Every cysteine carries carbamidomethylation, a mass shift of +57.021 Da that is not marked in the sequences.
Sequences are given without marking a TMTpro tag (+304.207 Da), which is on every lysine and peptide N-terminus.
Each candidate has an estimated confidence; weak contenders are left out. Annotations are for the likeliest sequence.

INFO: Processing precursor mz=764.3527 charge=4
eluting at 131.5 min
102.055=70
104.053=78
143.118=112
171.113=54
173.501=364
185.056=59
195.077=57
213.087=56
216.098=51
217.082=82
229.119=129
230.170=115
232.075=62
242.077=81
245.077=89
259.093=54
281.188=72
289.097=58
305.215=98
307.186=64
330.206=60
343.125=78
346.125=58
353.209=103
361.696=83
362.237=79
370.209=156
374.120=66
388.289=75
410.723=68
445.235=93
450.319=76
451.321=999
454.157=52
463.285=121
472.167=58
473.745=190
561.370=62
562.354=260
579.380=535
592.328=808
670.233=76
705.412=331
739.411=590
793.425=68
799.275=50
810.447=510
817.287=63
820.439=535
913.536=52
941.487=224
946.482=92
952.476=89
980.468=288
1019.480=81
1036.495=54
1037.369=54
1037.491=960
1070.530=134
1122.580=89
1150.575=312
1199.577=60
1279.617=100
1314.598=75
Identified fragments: 451.321 = y1; 579.380 = y2; 739.411 = y3; 370.209 = y3^2; 810.447 = y4; 941.487 = y5; 1070.530 = y6; 1199.577 = y7; 1314.598 = y8; 362.237 = b1; 463.285 = b2; 592.328 = b3; 705.412 = b4; 820.439 = b5; 980.468 = b6; 1037.491 = b7; 1150.575 = b8; 1279.617 = b9; 561.370 = y2-H2O; 562.354 = y2-NH3; 361.696 = y3-NH3^2; 793.425 = y4-NH3; 1019.480 = b7-H2O; 952.476 = a6; 1122.580 = a8; 143.118 = int. GI-CO; 171.113 = int. GI; 217.082 = int. TD; 229.119 = int. LD; 232.075 = int. AC; 245.077 = int. DE; 259.093 = int. EE; 289.097 = int. CQ; 346.125 = int. ETD; 374.120 = int. DEE; 102.055 = imm E; 104.053 = imm M; 305.215 = intact tag
Peptide matches:
  GTELDCGIETDSGTDEEMACQK (99%)
Modified residues: only the fixed ones
Chemical formula: C110[13C]14H202N28[15N]4O50S3
Calculated monoisotopic mass: 3053.3761 Da
Bonds covered: 17 of 21
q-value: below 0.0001
Protein match: Caspase-3 (Casp3, P70677)
Protein's organism: Mus musculus
Order not shown by the fragments: T10-T14

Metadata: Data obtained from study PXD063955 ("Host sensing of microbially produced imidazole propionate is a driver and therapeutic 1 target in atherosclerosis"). Species sampled: Mus musculus. Digestion enzyme: trypsin. Peptides were fragmented with HCD and the spectra were recorded on Orbitrap Fusion.